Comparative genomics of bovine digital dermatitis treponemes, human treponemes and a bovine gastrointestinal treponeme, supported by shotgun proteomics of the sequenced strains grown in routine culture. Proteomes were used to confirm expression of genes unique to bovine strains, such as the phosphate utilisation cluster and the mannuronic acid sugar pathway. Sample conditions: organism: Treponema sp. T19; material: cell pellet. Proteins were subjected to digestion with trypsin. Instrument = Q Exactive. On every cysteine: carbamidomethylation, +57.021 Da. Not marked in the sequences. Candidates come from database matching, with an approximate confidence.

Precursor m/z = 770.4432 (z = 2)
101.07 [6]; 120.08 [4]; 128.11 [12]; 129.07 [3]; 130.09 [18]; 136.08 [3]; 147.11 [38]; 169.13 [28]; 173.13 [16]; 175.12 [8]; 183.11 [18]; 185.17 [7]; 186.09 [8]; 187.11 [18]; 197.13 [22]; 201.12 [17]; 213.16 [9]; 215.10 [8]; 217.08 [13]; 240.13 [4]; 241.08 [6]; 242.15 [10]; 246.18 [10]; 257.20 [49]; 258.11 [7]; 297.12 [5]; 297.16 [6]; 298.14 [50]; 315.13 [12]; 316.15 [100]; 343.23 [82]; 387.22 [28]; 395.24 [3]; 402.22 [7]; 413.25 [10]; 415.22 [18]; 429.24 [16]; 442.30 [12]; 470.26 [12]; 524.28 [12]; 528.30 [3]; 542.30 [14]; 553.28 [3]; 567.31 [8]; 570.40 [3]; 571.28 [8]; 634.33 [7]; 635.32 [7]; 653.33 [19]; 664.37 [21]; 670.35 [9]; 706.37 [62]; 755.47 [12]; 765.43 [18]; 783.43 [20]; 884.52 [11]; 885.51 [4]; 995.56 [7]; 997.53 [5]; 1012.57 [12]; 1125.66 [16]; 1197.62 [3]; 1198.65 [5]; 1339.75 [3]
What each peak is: imm(Q) (101.07) | y1-NH3 (130.09) | y1 (147.11) | int(VP-CO) (169.13) | a2 (173.13) | b2-H2O (183.11) | int(VL-CO) (185.17) | int(GQ) (186.09) | int(DV-CO) (187.11) | int(VP) (197.13) | b2 (201.12) | int(VL) (213.16) | int(DV) (215.10) | int(TD) (217.08) | int(LQ) (242.15) | y2 (246.18) | int(QE) (258.11) | int(QEG-H2O) (297.12) | b3-H2O (298.14) | int(QEG) (315.13) | b3 (316.15) | y3 (343.23) | a4 (387.22) | int(GQKV) (413.25) | b4 (415.22) | int(TDVL) (429.24) | y4 (442.30) | int(VLQE) (470.26) | b5 (528.30) | y5 (570.40) | y7 (755.47) | y8 (884.52) | y9-NH3 (995.56) | y9 (1012.57) | y10 (1125.66) | y12 (1339.75)
Likeliest peptide: VTDVLQEGQKVPVK (confident)
Modified residues: none; Chemical formula: C68H118N18O22; Theoretical neutral mass: 1538.8668 Da; Explained intensity: 67%; Cleavages seen: 11 of 13; Protein: Polyribonucleotide nucleotidyltransferase (pnp, A0AA87NT67); Location: 660-673; Precursor neutral mass: 1538.872 Da